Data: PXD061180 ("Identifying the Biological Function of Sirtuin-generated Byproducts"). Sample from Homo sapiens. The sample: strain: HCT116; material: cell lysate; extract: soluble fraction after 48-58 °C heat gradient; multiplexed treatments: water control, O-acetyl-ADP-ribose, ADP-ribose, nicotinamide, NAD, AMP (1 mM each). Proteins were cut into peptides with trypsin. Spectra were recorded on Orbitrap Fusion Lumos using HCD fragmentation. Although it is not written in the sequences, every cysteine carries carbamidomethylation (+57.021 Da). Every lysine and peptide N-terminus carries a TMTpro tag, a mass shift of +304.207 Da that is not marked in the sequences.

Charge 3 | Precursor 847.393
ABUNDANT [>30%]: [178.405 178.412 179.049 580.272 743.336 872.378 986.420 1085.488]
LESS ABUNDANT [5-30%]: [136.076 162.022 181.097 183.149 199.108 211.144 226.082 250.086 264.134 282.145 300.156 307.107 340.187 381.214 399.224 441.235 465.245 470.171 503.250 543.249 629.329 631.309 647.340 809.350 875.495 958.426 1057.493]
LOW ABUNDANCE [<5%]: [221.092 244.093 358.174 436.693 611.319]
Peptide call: CDYENVPTTVFTPLEYGAC, almost certain
Mods: only the fixed ones
Bonds covered: 11 of 18
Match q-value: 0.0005
From protein: Thioredoxin reductase 1, cytoplasmic (TXNRD1, Q16881)
Position in protein: 515-533
Taxon: Homo sapiens
Specificity: one end was not made by the enzyme
Residues the ladder does not order: P7-T12, P13-E15
Matched peaks: 136.076 (immonium Y) | 179.049 (y1) | 181.097 (int. PT-H2O) | 183.149 (int. PL-CO) | 199.108 (int. PT) | 211.144 (int. PL) | 221.092 (int. YG) | 226.082 (int. EN-H2O) | 244.093 (int. EN) | 250.086 (y2) | 282.145 (int. PTT-H2O) | 300.156 (int. PTT) | 307.107 (y3) | 340.187 (int. PLE) | 399.224 (int. VPTT) | 441.235 (int. TPLE) | 465.245 (b1) | 470.171 (y4) | 503.250 (int. PLEY) | 580.272 (b2) | 631.309 (int. PLEYGA) | 647.340 (int. PTTVFT) | 743.336 (b3) | 809.350 (y7) | 872.378 (b4) | 958.426 (a5) | 986.420 (b5) | 1057.493 (a6) | 1085.488 (b6)